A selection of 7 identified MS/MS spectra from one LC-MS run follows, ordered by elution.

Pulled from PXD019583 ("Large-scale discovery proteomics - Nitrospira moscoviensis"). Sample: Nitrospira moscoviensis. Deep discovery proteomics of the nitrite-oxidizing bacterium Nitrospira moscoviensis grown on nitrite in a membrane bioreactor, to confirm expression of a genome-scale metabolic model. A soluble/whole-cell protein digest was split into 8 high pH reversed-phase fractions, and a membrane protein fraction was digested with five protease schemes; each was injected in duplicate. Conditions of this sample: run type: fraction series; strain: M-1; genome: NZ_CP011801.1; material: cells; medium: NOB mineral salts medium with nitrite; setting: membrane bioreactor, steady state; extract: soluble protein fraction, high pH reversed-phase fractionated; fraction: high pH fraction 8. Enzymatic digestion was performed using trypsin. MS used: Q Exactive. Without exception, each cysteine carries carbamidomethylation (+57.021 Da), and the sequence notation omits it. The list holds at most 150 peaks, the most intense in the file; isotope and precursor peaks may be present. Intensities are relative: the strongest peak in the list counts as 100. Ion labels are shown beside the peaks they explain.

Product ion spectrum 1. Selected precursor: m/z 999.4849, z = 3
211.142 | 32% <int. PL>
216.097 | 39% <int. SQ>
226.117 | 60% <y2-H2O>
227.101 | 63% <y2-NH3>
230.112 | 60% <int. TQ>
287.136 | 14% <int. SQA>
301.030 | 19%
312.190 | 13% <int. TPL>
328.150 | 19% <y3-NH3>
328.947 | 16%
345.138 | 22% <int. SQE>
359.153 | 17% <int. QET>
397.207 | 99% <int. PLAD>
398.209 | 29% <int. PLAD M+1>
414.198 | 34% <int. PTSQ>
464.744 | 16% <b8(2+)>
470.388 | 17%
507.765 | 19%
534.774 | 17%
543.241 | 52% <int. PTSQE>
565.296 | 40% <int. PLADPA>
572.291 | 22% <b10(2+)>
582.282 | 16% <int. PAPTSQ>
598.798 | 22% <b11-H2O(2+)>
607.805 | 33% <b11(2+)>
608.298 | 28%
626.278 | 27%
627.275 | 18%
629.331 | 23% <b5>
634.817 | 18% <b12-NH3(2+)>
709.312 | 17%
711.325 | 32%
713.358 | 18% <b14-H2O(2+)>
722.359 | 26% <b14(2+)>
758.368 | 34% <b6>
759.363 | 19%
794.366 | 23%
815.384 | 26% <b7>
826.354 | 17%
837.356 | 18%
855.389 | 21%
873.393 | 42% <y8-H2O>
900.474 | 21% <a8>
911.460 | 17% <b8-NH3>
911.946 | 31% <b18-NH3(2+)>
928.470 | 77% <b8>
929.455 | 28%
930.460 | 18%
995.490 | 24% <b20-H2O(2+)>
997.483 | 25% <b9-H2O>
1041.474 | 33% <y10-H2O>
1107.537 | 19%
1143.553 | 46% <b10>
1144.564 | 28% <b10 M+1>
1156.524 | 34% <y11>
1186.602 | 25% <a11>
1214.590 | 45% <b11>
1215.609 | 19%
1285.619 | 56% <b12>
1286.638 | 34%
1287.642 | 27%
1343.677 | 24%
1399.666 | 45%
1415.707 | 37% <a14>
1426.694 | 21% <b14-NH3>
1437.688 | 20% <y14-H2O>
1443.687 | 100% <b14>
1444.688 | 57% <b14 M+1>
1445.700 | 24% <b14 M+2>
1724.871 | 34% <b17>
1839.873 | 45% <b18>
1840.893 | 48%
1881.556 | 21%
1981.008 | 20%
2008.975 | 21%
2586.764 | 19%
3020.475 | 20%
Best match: LTREEEGLSQAAGTPLADPAPTSQETTQP isolated at M+1 (highly likely)
Source protein: ABC-type transport system, ATPase component (NITMOv2_1175, A0A0K2G9F7)
Residues: 303-331
Precursor neutral mass: 2995.433 Da (M+1 peak)
Residues the ladder does not order: L1-E5, S9-Q10, G13-T14, P15-A17, P19-P29

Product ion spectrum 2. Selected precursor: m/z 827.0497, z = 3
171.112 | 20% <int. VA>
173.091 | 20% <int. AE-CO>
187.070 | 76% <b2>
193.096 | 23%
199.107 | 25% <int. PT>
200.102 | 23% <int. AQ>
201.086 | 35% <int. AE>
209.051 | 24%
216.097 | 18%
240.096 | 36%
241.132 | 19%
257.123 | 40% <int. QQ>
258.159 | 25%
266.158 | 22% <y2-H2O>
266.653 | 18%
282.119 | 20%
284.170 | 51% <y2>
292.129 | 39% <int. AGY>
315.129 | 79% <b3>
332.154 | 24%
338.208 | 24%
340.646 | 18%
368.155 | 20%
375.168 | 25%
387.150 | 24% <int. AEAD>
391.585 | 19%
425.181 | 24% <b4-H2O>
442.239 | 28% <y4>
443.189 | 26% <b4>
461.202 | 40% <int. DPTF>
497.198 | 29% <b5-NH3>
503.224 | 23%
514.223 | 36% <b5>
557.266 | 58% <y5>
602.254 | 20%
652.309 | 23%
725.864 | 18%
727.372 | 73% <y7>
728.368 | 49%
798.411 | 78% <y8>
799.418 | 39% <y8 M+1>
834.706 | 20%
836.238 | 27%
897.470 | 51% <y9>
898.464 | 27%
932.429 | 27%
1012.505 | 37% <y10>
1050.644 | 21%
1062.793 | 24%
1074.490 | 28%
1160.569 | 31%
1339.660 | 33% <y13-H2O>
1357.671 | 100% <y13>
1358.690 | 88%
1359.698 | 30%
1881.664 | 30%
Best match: DAQQAGYAEADPTFDVAGIDSAHK isolated at M+2 (highly likely)
Source protein: Homoserine dehydrogenase (hom, A0A0K2GJN8)
Residues: 183-206
Precursor neutral mass: 2478.127 Da (M+2 peak)
Residues the ladder does not order: D1-A2, G6-D11, P12-F14, G18-I19, S21-A22, H23-K24

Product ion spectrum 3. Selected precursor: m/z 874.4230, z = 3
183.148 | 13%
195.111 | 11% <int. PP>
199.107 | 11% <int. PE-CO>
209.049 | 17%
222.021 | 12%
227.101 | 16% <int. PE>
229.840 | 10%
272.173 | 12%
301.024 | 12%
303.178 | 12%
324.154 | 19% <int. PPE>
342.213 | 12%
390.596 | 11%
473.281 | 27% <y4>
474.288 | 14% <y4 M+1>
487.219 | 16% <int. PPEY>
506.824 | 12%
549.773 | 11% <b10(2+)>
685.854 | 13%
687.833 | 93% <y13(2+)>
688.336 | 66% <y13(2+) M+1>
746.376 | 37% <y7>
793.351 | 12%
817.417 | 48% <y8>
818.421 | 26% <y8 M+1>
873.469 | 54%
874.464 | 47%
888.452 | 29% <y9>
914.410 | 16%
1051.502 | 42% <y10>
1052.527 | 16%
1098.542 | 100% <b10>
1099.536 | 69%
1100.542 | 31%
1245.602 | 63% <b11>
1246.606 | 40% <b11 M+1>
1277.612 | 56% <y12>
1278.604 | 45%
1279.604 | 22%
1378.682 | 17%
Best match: LADGRIDELDFPPEYAASADQVAR isolated at M+2 (highly likely)
Source protein: Peroxiredoxin (NITMOv2_4512, A0A0K2GIX0)
Residues: 47-70
Precursor neutral mass: 2620.247 Da (M+2 peak)
Residues the ladder does not order: L1-D10, P13-E14, S18-D20, Q21-R24

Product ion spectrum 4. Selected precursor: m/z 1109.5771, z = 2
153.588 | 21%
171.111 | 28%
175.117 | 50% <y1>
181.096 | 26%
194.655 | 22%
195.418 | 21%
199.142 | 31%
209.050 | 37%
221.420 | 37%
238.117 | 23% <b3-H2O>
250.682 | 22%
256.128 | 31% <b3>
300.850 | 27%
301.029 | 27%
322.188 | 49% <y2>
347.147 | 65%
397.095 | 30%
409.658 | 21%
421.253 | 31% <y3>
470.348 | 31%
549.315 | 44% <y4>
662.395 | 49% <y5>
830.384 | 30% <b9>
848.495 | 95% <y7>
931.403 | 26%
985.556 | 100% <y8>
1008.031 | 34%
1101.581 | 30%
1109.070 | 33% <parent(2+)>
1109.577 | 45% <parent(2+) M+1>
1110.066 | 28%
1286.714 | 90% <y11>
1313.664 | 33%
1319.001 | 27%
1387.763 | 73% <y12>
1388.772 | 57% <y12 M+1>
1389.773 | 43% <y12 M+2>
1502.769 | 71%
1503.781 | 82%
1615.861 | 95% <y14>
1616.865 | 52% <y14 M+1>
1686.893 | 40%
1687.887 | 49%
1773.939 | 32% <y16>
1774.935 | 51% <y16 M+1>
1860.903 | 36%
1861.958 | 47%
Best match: TGPTSSALDTSTLHSVLQVFR isolated at M+1 (almost certain)
Source protein: Uncharacterized protein (NITMOv2_0519, A0A0K2G7Q4)
Residues: 2-22
Precursor neutral mass: 2217.140 Da (M+1 peak)
Residues the ladder does not order: T1-P3, T4-S5, S6-A7, L8-D9, S11-L13, S15-V16

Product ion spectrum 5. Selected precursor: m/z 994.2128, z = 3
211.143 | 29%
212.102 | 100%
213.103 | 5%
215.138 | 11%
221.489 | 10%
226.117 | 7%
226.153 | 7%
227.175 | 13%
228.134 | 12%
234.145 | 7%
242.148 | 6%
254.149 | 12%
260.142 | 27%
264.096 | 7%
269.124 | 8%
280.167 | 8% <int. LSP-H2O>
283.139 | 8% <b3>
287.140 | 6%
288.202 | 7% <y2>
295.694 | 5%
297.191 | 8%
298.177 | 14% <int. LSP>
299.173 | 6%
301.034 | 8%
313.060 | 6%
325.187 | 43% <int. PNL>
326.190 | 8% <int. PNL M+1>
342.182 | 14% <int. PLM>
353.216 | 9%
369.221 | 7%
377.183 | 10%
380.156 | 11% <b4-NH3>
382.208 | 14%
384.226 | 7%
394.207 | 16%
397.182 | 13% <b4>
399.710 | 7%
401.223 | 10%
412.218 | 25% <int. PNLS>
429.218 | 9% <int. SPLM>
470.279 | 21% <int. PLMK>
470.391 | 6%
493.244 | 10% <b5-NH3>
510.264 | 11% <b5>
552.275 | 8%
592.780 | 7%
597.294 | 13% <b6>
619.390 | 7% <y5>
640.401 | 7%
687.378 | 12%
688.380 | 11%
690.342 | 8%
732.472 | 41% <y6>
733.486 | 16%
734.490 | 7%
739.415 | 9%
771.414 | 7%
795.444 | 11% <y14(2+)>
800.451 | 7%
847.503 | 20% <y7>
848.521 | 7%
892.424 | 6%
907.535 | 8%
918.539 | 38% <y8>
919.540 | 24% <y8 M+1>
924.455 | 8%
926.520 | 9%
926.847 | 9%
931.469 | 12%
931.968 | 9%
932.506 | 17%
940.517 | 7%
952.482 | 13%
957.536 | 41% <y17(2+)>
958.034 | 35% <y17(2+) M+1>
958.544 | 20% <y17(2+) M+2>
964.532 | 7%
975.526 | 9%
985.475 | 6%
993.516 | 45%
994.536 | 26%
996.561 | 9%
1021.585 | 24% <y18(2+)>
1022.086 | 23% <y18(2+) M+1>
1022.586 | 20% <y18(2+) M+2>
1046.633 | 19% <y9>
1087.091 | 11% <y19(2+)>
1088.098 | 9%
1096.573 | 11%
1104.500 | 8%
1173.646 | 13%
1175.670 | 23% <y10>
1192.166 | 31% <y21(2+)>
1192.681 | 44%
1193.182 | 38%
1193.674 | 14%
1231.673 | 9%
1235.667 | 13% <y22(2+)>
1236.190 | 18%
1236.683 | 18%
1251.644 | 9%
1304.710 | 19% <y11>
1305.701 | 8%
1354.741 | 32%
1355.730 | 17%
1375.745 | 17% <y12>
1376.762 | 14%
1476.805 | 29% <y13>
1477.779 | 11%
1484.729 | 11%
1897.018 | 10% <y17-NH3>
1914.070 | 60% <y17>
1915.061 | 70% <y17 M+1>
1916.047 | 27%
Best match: ANPNLSPLMKPLNLTAEEKADLIAFLR isolated at M+1 (almost certain)
Source protein: Methylamine utilization protein MauG (ccA1, A0A0K2G8U7)
Residues: 289-315
Precursor neutral mass: 2979.617 Da (M+1 peak)
Residues the ladder does not order: A1-P3, P7-L8, P11-N13, I23-F25, L26-R27

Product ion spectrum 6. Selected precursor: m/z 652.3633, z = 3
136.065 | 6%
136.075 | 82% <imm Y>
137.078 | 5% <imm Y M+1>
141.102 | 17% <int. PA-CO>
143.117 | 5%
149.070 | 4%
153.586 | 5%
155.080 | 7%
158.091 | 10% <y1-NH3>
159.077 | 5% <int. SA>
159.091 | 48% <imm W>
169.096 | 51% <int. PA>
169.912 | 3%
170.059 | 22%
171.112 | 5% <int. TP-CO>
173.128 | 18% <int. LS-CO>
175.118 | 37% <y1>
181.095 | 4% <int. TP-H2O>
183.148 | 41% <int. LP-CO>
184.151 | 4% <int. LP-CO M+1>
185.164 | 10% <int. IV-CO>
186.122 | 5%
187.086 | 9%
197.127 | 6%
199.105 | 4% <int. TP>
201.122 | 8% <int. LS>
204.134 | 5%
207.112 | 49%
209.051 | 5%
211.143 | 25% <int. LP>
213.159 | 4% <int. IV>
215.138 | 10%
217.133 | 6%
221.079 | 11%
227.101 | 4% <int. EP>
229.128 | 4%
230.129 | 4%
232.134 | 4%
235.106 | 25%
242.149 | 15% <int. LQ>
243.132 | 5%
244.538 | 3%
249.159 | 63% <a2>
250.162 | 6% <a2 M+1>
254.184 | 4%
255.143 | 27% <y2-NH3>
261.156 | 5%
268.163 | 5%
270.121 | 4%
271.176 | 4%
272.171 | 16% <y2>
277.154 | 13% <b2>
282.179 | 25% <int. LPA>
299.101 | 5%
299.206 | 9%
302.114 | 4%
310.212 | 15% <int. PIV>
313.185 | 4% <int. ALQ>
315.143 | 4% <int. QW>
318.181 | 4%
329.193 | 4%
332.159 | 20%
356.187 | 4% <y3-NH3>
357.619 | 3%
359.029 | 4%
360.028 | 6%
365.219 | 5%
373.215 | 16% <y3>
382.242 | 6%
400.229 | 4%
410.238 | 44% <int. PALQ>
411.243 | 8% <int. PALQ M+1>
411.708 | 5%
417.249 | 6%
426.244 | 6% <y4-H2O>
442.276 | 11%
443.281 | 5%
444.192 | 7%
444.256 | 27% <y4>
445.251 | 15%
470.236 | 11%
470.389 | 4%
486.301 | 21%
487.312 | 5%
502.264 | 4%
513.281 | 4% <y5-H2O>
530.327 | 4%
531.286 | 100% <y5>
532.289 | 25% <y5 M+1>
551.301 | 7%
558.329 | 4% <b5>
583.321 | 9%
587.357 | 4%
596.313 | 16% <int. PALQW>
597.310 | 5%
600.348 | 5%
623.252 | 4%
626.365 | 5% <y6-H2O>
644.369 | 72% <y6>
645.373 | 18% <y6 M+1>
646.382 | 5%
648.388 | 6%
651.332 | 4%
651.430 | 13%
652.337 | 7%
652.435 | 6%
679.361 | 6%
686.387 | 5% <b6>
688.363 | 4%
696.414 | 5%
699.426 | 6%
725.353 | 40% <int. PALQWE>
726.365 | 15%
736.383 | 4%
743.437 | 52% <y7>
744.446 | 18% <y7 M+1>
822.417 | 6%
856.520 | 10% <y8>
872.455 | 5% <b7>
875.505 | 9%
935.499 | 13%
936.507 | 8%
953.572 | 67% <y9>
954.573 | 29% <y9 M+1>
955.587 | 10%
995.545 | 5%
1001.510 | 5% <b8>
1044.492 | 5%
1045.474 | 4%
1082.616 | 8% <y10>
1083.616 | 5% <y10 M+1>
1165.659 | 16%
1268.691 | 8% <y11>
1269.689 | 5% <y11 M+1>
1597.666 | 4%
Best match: YLPALQWEPIVLSATPR isolated at M+1 (almost certain)
Source protein: Uncharacterized protein (NITMOv2_3383, A0A0K2GFN5)
Residues: 31-47
Precursor neutral mass: 1954.068 Da (M+1 peak)
Residues the ladder does not order: Y1-L2, P3-L5

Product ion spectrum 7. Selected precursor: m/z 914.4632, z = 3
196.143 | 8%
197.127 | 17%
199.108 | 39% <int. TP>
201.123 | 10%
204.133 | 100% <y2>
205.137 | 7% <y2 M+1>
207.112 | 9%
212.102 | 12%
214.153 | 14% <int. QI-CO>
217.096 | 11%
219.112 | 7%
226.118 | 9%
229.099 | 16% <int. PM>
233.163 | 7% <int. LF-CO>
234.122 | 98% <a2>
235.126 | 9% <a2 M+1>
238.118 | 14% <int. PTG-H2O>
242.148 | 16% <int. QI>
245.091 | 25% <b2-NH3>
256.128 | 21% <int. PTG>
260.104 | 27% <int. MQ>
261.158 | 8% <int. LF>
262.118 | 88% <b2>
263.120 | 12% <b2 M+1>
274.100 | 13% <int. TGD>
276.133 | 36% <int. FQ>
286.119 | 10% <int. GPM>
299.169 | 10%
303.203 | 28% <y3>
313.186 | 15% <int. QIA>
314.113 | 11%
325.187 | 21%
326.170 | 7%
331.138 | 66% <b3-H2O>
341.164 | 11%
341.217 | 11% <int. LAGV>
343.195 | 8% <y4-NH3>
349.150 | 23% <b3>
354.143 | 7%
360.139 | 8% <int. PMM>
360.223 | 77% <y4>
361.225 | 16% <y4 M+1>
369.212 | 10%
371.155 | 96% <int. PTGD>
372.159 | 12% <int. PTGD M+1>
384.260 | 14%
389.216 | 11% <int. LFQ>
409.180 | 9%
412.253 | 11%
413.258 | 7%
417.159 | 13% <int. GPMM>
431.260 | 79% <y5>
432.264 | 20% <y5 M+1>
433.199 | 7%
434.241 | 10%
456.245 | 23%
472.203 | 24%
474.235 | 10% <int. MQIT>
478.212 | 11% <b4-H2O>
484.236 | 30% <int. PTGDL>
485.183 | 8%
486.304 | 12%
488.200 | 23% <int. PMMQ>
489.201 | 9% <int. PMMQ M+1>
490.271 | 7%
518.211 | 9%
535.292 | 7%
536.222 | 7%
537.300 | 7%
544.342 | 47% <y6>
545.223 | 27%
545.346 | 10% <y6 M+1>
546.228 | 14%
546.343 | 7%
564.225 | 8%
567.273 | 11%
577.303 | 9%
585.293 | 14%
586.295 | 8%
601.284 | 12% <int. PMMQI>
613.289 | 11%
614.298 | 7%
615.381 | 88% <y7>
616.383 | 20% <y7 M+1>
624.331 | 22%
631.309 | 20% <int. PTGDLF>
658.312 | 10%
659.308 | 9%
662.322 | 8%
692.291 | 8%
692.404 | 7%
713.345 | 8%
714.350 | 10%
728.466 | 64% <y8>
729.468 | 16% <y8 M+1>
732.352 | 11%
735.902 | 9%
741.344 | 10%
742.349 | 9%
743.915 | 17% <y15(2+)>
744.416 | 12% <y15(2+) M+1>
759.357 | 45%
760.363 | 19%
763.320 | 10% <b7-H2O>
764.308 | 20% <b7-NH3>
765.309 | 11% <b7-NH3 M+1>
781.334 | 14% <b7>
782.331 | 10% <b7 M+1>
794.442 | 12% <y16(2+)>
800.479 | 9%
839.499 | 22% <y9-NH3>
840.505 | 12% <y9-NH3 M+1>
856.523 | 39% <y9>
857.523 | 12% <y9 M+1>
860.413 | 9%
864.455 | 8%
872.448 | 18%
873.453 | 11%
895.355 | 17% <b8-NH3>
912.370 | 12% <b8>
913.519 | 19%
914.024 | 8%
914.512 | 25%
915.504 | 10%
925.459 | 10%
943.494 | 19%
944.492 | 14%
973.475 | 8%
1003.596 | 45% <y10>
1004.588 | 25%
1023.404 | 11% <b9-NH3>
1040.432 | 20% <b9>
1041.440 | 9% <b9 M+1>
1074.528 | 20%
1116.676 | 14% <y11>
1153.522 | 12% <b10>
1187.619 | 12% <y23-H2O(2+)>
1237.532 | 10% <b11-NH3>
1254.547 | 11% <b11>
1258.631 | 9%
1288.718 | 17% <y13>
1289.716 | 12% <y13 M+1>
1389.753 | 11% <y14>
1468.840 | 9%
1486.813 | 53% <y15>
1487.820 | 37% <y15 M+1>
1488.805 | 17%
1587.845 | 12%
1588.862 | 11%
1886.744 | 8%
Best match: NFSFGPMMQITPTGDLFQIALAGVGK isolated at M+1 (almost certain)
Source protein: Outer membrane protein beta-barrel domain-containing protein (NITMOv2_0393, A0A0K2G7H8)
Residues: 63-88
Precursor neutral mass: 2740.368 Da (M+1 peak)
Residues the ladder does not order: N1-F2, F4-M7, G14-D15, G25-K26